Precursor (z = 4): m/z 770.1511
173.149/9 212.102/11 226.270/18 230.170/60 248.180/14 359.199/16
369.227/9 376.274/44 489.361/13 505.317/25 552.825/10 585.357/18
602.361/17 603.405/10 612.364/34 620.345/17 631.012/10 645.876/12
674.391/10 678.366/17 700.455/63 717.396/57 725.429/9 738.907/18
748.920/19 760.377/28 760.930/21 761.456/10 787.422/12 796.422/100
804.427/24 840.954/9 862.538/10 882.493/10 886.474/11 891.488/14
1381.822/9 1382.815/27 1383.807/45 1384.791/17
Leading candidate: [+229.1629]-LK[+229.1629]E[+14.0157]TC[+57.0215]VSGEDPTQGADLSPDEK[+229.1629] (85%) / something else (15%)
Modifications: a TMT 6/10/11-plex tag on the N-terminus, a TMT 6/10/11-plex tag on K2, methylation on E3, carbamidomethylation on C5 and a TMT 6/10/11-plex tag on K22; Formula: C122[13C]12H220N29[15N]3O47S; Calculated monoisotopic mass: 3076.5843 Da; Mass error: -2.9 ppm; Intensity explained: 49%; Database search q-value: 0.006; From protein: A-kinase anchor protein 12 (AKAP12, Q02952); Protein positions: 466-487; Measured neutral mass: 3076.575 Da; Order taken from the database: L1-C5, P11-L17
Annotated peaks:
230.17	cleaved tag
359.20	y4 2+
376.27	y1
505.32	y2
552.83	b5 2+
602.36	b6 2+
620.35	y3
645.88	b7 2+
674.39	b8 2+
717.40	y4
738.91	b9 2+
787.42	b10-H2O 2+
796.42	b10 2+
804.43	y5
886.47	b12-H2O 2+

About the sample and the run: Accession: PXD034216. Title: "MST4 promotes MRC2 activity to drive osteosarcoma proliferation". The sample comes from Homo sapiens. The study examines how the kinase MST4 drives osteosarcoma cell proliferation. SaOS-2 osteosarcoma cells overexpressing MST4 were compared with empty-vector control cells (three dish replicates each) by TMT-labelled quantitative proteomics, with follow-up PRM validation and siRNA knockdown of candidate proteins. Sample conditions: strain: SaOS-2; material: osteosarcoma cells; tmt mix: MST4 overexpression and empty vector control, three replicates each. Enzyme: trypsin. Note that the data were acquired on Orbitrap Fusion with HCD fragmentation.